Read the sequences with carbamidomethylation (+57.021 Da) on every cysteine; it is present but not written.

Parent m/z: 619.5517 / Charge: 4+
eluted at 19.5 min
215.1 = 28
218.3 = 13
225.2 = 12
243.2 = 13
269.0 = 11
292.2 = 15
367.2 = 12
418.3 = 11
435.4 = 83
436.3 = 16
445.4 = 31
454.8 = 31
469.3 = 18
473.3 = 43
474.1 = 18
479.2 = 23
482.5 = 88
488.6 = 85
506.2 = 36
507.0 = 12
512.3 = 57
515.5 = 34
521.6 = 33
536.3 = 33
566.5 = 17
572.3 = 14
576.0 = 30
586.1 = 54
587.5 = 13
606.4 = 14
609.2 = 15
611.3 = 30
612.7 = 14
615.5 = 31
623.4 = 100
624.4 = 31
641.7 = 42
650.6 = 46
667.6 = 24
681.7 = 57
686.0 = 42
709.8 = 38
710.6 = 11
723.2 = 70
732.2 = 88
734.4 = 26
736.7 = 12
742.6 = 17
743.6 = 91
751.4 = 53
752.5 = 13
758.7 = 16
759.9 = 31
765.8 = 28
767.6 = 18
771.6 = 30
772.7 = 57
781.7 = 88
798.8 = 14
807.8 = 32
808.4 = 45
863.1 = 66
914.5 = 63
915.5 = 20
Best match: YSDKYRPQWHTVYQSTPYR, near certain
PTMs: none | Chemical formula: C114H159N31O32 | Mass error: +0.4 ppm | Matched intensity: 37% | Cleavages seen: 8 of 18 | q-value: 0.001 | Source protein: Uncharacterized protein (CELE_R13H4.2, A5Z2W3) | Position in protein: 46-64 | Organism: Caenorhabditis elegans | Neutral mass: 2474.178 Da
What each peak is:
y3++ 218.3
y3-NH3 or y10+++ 418.3
y3 435.4
y3 13C 436.3
b11+++ 488.6
y4 536.3
y5 623.4
y5 13C 624.4
b11++ 732.2
y6-NH3 734.4
y17+++ 742.6
y6 751.4
y6 13C 752.5
y18+++ 771.6
b12++ 781.7
b13++ 863.1
y7 914.5
y7 13C 915.5

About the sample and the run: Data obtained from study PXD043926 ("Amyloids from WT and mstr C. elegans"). The sample comes from Caenorhabditis elegans. Recorded for this sample: strain: N2; genotype: wild type; material: whole worms; time: young adult; extract: amyloid enrichment (water-recovered, NaCl-precipitated insoluble fraction). Proteins were proteolysed with trypsin. Instrument and fragmentation method: Orbitrap Fusion Lumos, HCD. Fragment m/z values are accurate only to about 0.5.